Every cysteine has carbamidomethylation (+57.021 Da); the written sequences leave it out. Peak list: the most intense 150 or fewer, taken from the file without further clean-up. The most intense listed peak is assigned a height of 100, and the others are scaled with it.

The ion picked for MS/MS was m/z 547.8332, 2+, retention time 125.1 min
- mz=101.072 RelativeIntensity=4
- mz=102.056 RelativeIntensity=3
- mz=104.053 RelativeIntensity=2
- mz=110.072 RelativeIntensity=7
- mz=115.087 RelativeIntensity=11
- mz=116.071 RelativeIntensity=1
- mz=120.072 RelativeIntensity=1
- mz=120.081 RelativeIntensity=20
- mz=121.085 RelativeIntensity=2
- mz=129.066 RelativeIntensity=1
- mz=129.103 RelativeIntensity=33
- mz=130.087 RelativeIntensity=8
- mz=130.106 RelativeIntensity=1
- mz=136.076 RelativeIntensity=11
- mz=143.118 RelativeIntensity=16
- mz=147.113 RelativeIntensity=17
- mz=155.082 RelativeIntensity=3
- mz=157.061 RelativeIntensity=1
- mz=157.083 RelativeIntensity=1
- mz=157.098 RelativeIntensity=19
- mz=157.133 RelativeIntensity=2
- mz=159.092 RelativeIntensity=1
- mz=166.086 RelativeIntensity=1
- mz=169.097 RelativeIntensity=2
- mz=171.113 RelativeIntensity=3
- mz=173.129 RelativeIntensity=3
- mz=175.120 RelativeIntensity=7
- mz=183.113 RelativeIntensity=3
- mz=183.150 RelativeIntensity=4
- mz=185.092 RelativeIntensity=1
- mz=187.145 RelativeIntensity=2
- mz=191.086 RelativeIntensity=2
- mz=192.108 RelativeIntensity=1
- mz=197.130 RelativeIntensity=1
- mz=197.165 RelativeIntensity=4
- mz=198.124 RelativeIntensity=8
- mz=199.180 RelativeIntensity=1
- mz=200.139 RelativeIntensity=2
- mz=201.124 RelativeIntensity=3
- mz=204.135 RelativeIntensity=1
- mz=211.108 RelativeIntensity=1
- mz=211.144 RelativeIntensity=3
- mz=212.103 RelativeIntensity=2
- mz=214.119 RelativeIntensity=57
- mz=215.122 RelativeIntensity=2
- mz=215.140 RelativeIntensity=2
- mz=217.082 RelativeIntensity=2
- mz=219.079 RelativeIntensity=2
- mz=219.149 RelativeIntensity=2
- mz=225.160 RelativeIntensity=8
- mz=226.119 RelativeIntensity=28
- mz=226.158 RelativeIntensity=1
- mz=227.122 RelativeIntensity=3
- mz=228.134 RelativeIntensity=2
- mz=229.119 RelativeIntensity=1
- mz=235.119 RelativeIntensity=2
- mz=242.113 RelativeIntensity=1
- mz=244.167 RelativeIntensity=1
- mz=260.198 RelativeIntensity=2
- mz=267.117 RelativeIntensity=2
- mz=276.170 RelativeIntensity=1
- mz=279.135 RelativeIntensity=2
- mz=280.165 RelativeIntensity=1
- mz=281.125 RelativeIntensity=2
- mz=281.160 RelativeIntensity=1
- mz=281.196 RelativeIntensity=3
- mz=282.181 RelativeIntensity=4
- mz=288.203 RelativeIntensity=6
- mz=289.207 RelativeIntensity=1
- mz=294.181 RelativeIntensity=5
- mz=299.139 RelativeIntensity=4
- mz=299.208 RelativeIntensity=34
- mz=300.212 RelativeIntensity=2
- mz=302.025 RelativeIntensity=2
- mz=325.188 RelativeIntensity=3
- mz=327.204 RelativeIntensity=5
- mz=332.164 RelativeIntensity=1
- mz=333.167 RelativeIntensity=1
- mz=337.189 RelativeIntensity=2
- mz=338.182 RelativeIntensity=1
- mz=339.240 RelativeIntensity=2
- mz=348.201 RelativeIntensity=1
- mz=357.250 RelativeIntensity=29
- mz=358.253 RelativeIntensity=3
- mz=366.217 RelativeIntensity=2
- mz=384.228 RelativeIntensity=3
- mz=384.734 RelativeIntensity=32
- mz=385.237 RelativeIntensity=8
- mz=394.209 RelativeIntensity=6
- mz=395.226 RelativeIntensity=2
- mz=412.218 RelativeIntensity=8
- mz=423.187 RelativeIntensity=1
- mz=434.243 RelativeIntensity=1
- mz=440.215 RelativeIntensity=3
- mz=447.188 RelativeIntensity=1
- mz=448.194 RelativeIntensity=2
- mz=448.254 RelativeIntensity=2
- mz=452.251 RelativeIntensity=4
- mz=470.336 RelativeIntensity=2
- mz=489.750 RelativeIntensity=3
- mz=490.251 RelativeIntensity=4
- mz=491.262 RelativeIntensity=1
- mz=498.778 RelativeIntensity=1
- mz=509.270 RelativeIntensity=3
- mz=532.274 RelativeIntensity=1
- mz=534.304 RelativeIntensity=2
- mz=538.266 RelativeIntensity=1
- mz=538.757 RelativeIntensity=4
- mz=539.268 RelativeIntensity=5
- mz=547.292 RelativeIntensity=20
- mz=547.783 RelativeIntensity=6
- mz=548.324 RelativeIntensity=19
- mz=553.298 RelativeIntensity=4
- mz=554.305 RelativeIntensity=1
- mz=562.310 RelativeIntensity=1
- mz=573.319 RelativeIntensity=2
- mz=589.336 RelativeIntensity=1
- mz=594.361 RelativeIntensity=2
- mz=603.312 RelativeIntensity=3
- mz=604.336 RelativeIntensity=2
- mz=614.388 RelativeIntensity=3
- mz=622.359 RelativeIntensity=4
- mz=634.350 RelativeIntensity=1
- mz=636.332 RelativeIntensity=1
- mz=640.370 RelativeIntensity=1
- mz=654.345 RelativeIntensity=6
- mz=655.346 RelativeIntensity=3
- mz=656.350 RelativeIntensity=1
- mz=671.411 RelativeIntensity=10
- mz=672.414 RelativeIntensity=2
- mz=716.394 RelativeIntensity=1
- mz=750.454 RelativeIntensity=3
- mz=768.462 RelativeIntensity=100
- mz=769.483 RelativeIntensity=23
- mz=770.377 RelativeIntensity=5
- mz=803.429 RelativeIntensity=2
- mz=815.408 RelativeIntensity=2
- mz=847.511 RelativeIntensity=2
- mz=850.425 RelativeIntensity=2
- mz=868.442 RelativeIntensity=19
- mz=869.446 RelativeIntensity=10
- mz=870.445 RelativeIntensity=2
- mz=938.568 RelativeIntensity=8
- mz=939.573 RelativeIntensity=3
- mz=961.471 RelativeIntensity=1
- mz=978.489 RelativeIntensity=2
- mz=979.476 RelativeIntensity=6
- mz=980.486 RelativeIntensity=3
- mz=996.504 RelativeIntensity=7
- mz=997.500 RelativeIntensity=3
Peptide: GVGLPGGSLPIK
Chance of being right: 0.99
Other candidates: none in contention
Bonds covered: 9 of 11 | Source protein: LIM domain-binding protein 3 (LDB3, O75112) | Location: 224-235 | Protein's organism: Homo sapiens | Neutral mass: 1093.652 Da | Residues whose order the peaks leave open: G1-V2, G7-S8
Assignments: 147.113 y1 +K, 260.198 y2 +I, 357.250 y3 +P, 470.336 y4 +L, 614.388 y6 +GS, 671.411 y7 +G, 768.462 y8 +P, 384.734 y8++, 938.568 y10 +GL, 157.098 b2 +GV, 214.119 b3 +G, 327.204 b4 +L, 130.087 y1-NH3, 339.240 y3-H2O, 750.454 y8-H2O, 129.103 a2, 299.208 a4, 143.118 internal GL-CO, 155.082 internal PG, 171.113 internal GL, 173.129 internal SL-CO, 183.113 internal SL-H2O, 183.150 internal LP-CO, 201.124 internal SL, 211.144 internal LP, 212.103 internal PGG, 325.188 internal GLPG, 412.218 internal PGGSL, 509.270 internal PGGSLP, 130.106 a2 M+1, 215.122 b3 M+1, 300.212 a4 M+1, 358.253 y3 M+1, 385.237 y8++ M+1, 672.414 y7 M+1, 939.573 y10 M+1

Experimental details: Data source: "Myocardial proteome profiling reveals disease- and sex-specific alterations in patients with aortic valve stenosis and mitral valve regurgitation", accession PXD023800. The sample analysed here came from Homo sapiens. Sample details: run type: pooled QC; method: Q Exactive HF-X, label-free data-dependent acquisition, unfractionated. Proteolysis was carried out with trypsin. The method of fragmentation was HCD.